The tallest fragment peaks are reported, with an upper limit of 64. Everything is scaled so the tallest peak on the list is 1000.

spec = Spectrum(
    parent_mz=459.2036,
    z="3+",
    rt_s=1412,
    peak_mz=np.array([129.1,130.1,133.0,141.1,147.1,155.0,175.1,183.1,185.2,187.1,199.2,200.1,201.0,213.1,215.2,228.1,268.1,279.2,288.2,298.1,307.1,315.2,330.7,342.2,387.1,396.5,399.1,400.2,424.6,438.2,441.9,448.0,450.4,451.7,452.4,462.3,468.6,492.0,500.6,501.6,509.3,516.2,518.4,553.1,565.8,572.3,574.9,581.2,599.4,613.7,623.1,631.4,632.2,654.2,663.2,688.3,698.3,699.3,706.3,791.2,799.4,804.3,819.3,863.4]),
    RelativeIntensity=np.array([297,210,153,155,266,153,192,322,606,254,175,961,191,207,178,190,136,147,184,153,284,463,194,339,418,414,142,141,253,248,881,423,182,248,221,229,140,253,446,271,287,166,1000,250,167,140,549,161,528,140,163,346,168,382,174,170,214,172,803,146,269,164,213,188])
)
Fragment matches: 147.1 [y1 +K], 307.1 [y2 +C[Carbamidomethyl]], 438.2 [y3 +M], 553.1 [y4 +D], 654.2 [y5 +T], 791.2 [y6 +H], 396.5 [y6++], 518.4 [y8++ +DE], 574.9 [y9++ +L], 631.4 [y10++ +L], 228.1 [b2 +NL], 129.1 [y1-H2O], 200.1 [a2]
Top hit: NLLDEHTDMC[Carbamidomethyl]K 99%
Modifications: carbamidomethylation on C10 | Calculated monoisotopic mass: 1374.5908 Da | Precursor error: -1.3 ppm | Explained intensity: 29% | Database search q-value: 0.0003 | Observed mass: 1374.589 Da | Order taken from the database: D4-E5

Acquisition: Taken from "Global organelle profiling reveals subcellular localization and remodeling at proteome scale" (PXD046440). Organisms in this study: Homo sapiens and Human coronavirus OC43. Sample details: strain: HEK293; material: cells. Protease used: trypsin. Instrument: Orbitrap Fusion Lumos (fragmentation by HCD). Fragments were measured at unit resolution, so match them within 0.5 m/z.